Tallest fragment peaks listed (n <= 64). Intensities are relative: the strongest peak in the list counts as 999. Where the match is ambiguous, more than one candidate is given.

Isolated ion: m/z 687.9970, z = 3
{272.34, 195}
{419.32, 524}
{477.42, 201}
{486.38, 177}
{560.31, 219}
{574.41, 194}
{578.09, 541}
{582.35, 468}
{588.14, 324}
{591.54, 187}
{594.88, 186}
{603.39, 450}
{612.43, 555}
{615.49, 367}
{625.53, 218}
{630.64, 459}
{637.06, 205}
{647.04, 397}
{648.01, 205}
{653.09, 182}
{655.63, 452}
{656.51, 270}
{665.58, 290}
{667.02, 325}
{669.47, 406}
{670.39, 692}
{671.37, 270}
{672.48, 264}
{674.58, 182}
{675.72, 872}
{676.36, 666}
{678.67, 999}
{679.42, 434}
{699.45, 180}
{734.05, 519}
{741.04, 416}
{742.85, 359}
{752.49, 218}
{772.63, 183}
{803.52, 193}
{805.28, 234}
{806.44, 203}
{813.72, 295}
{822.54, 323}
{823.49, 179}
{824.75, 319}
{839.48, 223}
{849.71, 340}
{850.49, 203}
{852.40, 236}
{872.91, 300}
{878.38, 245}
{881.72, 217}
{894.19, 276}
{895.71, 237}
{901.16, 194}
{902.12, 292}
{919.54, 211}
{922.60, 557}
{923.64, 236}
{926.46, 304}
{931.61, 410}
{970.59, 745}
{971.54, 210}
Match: SIVDYSSSPSIDQTYFPR
Confidence: very strong, 99%
Mods: none | Mass error: +0.0 ppm | Explained intensity: 21% | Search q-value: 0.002 | Measured neutral mass: 2060.969 Da | Stretches of unproven order: S1-I2, V3-D4, P9-I11, D12-T14, F16-R18
Explained peaks: 419.32: y3 | 582.35: y4 | 926.46: y7 | 612.43: y10 2+ | 699.45: y12 2+ | 742.85: y13 2+ | 824.75: y14 2+ | 931.61: y16 2+ | 752.49: b7 | 839.48: b8 | 741.04: b14 2+ | 822.54: b15 2+ | 272.34: y2 or a3

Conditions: Species listed for the study: Bathymodiolus thermophilus and Bathymodiolus azoricus. The sample: material: gill tissue. The proteins were cleaved with trypsin. Fragment m/z values are accurate only to about 0.5.